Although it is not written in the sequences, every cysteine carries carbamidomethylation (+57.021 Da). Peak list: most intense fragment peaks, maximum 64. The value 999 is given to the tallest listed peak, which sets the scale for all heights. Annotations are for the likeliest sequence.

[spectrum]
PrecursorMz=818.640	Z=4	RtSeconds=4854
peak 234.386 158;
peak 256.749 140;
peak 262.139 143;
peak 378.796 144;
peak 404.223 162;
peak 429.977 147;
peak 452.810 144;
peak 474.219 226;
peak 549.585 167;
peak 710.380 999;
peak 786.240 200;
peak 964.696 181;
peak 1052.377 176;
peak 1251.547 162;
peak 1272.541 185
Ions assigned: 262.139 [y2 +DK], 474.219 [y4 +PD], 1251.547 [y11], 710.380 [b6], 404.223 [b7++ +P]
Best hit: RVEPLDPPEGSSPGEQVFVEGYENGKPDDK 60% or something else 40%

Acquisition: In terms of species, the sample is from Sparus aurata. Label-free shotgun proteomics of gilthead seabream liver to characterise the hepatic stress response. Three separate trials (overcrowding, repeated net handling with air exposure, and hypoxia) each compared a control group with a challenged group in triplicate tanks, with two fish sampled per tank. Proteolysis: trypsin. Instrument for these spectra: Q Exactive.